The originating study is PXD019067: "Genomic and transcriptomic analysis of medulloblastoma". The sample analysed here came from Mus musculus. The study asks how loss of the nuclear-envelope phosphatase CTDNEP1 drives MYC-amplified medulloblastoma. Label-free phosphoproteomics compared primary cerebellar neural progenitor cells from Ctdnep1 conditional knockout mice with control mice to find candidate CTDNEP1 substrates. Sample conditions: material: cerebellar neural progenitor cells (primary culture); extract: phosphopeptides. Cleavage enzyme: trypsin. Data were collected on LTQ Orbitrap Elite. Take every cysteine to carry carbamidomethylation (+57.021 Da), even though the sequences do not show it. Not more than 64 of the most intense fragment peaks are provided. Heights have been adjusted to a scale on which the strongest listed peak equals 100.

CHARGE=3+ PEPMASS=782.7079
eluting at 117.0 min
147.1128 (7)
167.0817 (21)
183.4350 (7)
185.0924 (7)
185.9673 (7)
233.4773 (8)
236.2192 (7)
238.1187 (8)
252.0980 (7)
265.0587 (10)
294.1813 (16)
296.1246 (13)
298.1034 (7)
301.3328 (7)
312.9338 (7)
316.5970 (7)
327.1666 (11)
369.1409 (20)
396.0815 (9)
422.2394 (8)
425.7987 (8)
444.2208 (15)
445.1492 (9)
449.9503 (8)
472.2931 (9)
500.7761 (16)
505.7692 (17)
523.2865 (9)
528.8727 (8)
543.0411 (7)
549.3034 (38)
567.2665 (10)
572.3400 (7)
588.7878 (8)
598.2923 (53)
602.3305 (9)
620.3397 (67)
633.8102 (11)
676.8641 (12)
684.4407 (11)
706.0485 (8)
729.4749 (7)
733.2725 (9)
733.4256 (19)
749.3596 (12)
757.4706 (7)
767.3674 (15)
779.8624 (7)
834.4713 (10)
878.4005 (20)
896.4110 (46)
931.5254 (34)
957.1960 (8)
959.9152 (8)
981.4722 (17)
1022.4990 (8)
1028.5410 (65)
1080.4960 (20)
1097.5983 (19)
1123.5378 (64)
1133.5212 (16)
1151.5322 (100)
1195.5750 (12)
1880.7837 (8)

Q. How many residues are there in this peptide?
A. Length: 21 residues.

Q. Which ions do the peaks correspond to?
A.
y1+	147.1128
int. PS-H2O	167.0817
int. PS	185.0924
int. PS[+79.9663]	265.0587
y2+	294.1813
int. PTQ	327.1666
y3+	422.2394
b4+	444.2208
y9-H3PO4++	500.7761
y4+	523.2865
y10-H3PO4++	549.3034
b11-H2O++	567.2665
y10++	598.2923
y5-H2O+	602.3305
y5+	620.3397
y11++	633.8102
y13-H3PO4++	676.8641
y6+	733.4256
b7-H2O+	749.3596
b7+	767.3674
y7+	834.4713
b8-H2O+	878.4005
b8+	896.4110
y8+	931.5254
b10+	1080.4960
y10-H3PO4+	1097.5983
a11+	1123.5378
b11-H2O+	1133.5212
b11+	1151.5322
y10+	1195.5750

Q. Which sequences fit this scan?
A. EASRPPEEPSAPS[+79.9663]PTLPTQFK
P(correct): 99%